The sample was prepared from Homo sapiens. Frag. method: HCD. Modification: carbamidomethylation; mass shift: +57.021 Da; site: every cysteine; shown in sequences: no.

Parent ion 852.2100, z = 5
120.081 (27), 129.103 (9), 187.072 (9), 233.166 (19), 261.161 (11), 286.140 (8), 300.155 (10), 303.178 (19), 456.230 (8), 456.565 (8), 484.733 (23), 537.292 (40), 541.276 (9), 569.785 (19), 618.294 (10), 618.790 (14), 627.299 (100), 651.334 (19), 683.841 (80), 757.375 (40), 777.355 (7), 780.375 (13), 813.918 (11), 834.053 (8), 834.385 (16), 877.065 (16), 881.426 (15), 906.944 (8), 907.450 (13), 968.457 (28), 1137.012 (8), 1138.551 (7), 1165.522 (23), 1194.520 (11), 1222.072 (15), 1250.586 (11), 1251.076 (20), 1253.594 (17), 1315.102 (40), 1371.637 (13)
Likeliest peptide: (ac)-KARNIRLSEAACEDEDSASEGLGELFLDGLSTENPHGAR 90%
Modified residues: acetylation on the N-terminus
Chemical formula: C176H282N54O67S
Protein match: Tetratricopeptide repeat protein 4 (TTC4, O95801)
Protein positions: 227-265
Stretches of unproven order: K1-L22, G23-E24, P35-H36, G37-R39
Fragment assignments:
imm(F) 120.081
internal-EG 187.072
internal-LF-CO 233.166
internal-LF 261.161
internal-LDG 286.140
internal-EGL 300.155
y3 303.178
y13³⁺ 456.230
y13³⁺ isotope 456.565
y9²⁺ 484.733
y5 537.292
y10²⁺ 541.276
y11²⁺ 569.785
y12-H2O²⁺ 618.294
y12-NH3²⁺ 618.790
y12²⁺ 627.299
y6 651.334
y13²⁺ 683.841
y14²⁺ 757.375
y7 780.375
y15²⁺ 813.918
y8 881.426
y17²⁺ 906.944
y17²⁺ isotope 907.450
y9 968.457
y12 1253.594